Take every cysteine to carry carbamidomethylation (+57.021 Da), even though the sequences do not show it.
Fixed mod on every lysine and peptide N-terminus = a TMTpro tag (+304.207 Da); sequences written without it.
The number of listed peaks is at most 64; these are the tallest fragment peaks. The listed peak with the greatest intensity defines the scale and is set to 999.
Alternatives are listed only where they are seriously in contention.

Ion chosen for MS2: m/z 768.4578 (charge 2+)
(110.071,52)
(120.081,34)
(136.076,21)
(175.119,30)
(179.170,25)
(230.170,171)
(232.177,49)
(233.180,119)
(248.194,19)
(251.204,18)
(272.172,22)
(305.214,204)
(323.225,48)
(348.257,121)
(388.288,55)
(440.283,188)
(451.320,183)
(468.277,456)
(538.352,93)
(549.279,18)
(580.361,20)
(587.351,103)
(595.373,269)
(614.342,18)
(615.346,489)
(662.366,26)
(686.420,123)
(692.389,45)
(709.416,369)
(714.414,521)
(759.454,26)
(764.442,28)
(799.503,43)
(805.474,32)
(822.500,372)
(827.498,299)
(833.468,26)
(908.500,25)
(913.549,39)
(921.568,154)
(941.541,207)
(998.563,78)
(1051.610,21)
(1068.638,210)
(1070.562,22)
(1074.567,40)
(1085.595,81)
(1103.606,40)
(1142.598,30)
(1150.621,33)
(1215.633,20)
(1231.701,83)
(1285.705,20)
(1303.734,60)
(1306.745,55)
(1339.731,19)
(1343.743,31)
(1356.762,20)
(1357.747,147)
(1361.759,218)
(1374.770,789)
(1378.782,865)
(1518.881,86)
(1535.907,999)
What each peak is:
  451.32 y1 +K
  538.35 y2 +S
  595.37 y3 +G
  709.42 y4 +N
  822.50 y5 +L
  921.57 y6 +V
  1068.64 y7 +F
  468.28 b1 +Y
  615.35 b2 +F
  714.41 b3 +V
  827.50 b4 +L
  941.54 b5 +N
  998.56 b6 +G
  1085.60 b7 +S
  692.39 y4-NH3
  805.47 y5-NH3
  1051.61 y7-NH3
  440.28 a1
  587.35 a2
  686.42 a3
  799.50 a4
  913.55 a5
  759.45 prec-H2O++
  1535.91 prec
  120.08 imm. F
  136.08 imm. Y
  305.21 intact tag
Candidate: YFVLNGSK, 99%
PTMs: only the fixed ones
Monoisotopic mass: 1534.9005 Da
Explained intensity: 62%
Bonds covered: 7 of 7
Protein: Complex I assembly factor ACAD9, mitochondrial (Acad9, B1WC61)
Precursor neutral mass: 1534.901 Da
Residues whose order the peaks leave open: none

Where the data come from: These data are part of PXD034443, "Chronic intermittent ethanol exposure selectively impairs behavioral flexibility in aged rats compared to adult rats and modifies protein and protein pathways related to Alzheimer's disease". Organism of origin: Rattus norvegicus. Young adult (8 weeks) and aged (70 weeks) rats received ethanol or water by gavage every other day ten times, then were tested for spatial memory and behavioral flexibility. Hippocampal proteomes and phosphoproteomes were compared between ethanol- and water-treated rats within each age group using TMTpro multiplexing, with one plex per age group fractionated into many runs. Recorded for this sample: material: hippocampus; time: aged (70 weeks old at start); tmt mix: ethanol gavage and water gavage rats; fraction: 21. The proteins underwent trypsin digestion. The measurements were made on Q Exactive HF.